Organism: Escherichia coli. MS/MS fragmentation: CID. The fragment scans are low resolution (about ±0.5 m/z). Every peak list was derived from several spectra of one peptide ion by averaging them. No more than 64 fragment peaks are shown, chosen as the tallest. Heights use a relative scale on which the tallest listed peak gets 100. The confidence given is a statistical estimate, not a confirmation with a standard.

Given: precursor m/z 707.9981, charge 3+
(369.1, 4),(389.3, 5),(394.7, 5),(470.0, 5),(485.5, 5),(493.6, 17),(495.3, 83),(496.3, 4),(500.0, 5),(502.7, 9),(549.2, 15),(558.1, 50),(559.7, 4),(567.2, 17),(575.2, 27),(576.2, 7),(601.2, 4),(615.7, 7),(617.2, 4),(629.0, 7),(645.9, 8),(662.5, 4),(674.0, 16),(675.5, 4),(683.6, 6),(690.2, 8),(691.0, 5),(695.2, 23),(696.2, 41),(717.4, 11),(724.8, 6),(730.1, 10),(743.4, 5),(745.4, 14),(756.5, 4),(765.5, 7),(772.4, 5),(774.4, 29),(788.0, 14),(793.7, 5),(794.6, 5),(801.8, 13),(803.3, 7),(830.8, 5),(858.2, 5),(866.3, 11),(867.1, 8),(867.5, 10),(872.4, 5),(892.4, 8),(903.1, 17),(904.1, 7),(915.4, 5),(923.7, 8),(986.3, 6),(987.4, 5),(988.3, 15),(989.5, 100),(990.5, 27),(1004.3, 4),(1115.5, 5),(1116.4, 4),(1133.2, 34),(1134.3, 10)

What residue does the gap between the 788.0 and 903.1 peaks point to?
The gap equals 115.1 and corresponds to aspartate (D), which has a residue mass of 115.0.

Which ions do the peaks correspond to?
575.2 -> y4, 674.0 -> y5 +V, 745.4 -> y6 +A, 892.4 -> y7 +F, 989.5 -> y8 +P, 495.3 -> y8++, 559.7 -> y9++ +E, 803.3 -> y14++, 788.0 -> b7, 903.1 -> b8 +D, 1004.3 -> b9 +T, 502.7 -> b9++, 1133.2 -> b10 +E, 567.2 -> b10++, 615.7 -> b11++ +P, 724.8 -> b13++ +FA, 774.4 -> b14++ +V, 923.7 -> b16++ +WL, 500.0 -> b4-NH3, 493.6 -> b9-H2O++, 558.1 -> b10-H2O++ or y4-NH3, 988.3 -> b17++ or y17-H2O++, 576.2 -> y4 isotope, 904.1 -> b8 isotope, 990.5 -> y8 isotope, 1134.3 -> b10 isotope

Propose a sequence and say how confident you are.
QQEMEAADTEPFAVWLEK (0.99)